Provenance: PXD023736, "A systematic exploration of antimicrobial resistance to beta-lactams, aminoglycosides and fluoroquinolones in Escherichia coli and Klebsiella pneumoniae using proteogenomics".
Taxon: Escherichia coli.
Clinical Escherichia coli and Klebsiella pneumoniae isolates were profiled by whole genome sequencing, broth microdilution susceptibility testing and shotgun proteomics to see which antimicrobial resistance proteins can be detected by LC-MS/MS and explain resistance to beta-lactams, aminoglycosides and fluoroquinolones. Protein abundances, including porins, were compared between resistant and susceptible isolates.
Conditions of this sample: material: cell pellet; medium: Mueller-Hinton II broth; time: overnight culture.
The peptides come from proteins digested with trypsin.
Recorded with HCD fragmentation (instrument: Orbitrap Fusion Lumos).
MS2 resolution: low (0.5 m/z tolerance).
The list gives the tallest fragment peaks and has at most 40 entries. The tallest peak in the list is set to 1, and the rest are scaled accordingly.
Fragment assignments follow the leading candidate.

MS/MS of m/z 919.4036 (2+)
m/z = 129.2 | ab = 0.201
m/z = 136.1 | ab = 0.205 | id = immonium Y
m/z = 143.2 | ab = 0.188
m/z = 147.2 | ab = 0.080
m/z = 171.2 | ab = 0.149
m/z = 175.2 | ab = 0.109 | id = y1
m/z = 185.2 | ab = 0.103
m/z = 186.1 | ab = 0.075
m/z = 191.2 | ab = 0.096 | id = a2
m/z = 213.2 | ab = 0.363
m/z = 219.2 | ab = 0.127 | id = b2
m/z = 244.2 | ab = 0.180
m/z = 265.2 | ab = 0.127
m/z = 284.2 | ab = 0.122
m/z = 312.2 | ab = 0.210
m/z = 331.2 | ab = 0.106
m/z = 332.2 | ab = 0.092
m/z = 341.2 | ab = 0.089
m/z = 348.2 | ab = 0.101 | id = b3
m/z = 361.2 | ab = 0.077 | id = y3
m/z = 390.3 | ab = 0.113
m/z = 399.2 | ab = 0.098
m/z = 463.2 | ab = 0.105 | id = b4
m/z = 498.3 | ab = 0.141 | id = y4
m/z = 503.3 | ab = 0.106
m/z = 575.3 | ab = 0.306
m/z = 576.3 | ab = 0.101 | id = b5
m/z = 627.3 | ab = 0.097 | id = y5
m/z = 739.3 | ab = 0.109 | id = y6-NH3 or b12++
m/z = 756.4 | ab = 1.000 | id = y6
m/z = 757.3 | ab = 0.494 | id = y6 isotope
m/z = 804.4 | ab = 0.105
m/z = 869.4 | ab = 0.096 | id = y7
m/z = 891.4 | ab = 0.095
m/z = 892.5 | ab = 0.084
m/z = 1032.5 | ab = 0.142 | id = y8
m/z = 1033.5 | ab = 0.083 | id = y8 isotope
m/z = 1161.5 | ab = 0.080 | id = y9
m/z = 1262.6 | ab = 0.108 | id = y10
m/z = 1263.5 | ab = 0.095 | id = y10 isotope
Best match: M(+15.99)AEDLTEYLEEHGER
Reliability: firm, 99%
PTMs: oxidation on M1 | Error: +4.9 ppm | Share of listed intensity explained: 53% | Bonds covered: 12 of 14 | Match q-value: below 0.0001 | Protein: UvrABC system protein B (uvrB, P0A8F9) | Protein's organism: Escherichia coli | Neutral mass: 1836.793 Da | Order not shown by the fragments: M1-A2, G13-E14